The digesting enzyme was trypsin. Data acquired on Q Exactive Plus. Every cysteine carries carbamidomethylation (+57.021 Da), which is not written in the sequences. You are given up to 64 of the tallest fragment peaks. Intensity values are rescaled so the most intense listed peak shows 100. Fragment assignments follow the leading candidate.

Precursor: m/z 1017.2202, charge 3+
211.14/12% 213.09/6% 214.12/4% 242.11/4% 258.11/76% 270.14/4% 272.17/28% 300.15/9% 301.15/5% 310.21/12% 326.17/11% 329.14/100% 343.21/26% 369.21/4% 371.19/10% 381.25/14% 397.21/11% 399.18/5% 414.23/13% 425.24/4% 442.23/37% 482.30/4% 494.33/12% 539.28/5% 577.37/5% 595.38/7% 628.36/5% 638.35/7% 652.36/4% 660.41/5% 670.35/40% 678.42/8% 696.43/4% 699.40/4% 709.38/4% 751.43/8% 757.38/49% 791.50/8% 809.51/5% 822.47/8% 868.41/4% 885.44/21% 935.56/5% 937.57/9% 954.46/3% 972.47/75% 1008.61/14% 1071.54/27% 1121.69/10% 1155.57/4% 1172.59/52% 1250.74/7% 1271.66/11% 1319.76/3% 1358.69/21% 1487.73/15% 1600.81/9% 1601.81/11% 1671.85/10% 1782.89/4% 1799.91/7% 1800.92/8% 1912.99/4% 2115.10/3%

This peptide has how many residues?
A total of 30 residues.

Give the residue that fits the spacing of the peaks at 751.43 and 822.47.
The gap is 71.04, which matches alanine (A), residue mass 71.04.

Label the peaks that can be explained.
b(4) (329.14), b(3) (258.11), y(9) (972.47), y(11) (1172.59), y(7) (757.38), y(6) (670.35), b(5) (442.23), y(2) (272.17), y(10) (1071.54), y(3) (343.21), y(8) (885.44), y(13) (1358.69), y(14) (1487.73), internal PLVA (381.25), a(5) (414.23), internal LP (211.14), internal PLV (310.21), internal PLVAL (494.33), y(15) 13C (1601.81), y(12) (1271.66), y(16) (1671.85), y(15) (1600.81), b(8) (751.43), y(17) 13C (1800.92), b(9) (822.47), internal PLVALT (595.38), y(17) (1799.91), b(13) (1250.74), a(4) (301.15), internal PTEA (399.18), b(10) (935.56), b(6) (539.28), y(17)-NH3 (1782.89), internal AAA (214.12), y(18) (1912.99), y(8)-NH3 (868.41), b(7) (652.36), y(20) (2115.10), y(9)-H2O (954.46)

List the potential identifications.
#1 DAAALPLVALTTLQALESVTVSQSPTEAPR: very strong

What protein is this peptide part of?
Enoyl reductase (ER) domain-containing protein (PTTT1_LOCUS24435, A0A8J9S7J4), residues 167 to 196.